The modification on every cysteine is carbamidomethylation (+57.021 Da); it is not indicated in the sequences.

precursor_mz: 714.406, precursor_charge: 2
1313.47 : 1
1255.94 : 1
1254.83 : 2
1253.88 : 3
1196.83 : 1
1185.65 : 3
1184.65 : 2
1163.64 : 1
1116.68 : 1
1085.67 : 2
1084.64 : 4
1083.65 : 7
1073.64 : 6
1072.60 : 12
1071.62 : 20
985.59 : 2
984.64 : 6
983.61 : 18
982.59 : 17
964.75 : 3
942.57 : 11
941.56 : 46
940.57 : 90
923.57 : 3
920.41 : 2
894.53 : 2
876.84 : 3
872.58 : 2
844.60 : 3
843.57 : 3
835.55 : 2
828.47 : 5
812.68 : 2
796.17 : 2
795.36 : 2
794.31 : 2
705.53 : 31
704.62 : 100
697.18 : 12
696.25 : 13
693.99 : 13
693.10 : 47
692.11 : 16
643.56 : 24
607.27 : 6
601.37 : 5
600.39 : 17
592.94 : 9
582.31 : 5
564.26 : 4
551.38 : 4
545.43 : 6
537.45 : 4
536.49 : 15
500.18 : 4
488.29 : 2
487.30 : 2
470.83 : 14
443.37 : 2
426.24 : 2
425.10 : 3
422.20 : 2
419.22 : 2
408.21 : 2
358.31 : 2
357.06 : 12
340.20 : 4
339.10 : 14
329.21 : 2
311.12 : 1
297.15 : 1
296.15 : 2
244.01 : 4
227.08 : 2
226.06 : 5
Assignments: 487.30 is y(4); 600.39 is y(5) +I; 843.57 is y(7) +KD; 422.20 is y(7)(2+); 940.57 is y(8) +P; 470.83 is y(8)(2+); 1071.62 is y(9) +M; 536.49 is y(9)(2+); 592.94 is y(10)(2+) +I; 643.56 is y(11)(2+) +T; 244.01 is b(2) +(+43.01)-VT; 488.29 is b(4) +IM; 828.47 is b(7) +PKD; 582.31 is y(5)-H2O; 226.06 is b(2)-H2O; 339.10 is b(3)-H2O; 329.21 is a(3); 357.06 is b(3) or b(6)(2+); 601.37 is y(5) 13C; 1072.60 is y(9) 13C
Proposed peptides: {"(+43.01)-VTIMPKDIQLAR": "85%", "something else": "15%"}
Mods: carbamylation on the N-terminus | Matched intensity: 37% | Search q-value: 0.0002 | Neutral mass: 1426.797 Da | Residues the ladder does not order: K6-D7, Q9-R12

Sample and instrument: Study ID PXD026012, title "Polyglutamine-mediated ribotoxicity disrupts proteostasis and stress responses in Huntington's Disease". The study's record names Homo sapiens and Mus musculus. Recorded for this sample: method: CID, ion trap MS/MS peak list (MaxQuant). The protease here was trypsin. Fragments were measured at unit resolution, so match them within 0.5 m/z.